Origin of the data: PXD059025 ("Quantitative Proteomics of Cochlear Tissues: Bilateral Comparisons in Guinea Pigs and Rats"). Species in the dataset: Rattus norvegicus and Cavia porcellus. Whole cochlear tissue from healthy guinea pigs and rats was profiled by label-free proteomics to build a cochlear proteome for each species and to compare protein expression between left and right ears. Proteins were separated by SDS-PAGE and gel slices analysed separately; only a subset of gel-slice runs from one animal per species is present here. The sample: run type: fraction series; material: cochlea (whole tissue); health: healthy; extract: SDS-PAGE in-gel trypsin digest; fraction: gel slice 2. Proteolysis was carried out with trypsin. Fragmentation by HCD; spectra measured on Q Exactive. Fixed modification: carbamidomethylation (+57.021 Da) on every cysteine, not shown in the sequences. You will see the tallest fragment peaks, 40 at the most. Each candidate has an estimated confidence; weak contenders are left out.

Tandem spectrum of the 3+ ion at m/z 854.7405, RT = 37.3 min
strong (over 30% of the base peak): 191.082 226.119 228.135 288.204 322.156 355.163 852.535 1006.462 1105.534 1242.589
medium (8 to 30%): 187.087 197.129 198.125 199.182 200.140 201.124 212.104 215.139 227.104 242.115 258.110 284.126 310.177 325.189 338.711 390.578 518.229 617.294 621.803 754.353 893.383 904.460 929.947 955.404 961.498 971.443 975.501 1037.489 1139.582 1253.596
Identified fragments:
284.126 int(EPG)
288.204 y2
322.156 a2
355.163 int(PQE)
518.229 int(PGEYA)
617.294 int(PGEYAV)
621.803 y10(2+)
893.383 y7
929.947 y16(2+)
1006.462 y8
1105.534 y9
1242.589 y10
Match: YWPQEPGEYAVHVLCNSEDIR
Confidence: very likely
Mods: only the fixed ones
Intensity explained: 44%
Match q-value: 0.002
Source protein: Filamin A (FLNA, A0A286XNP9)
Location: 635-655
Residues the ladder does not order: Y1-E5, P6-V11, C15-D19, I20-R21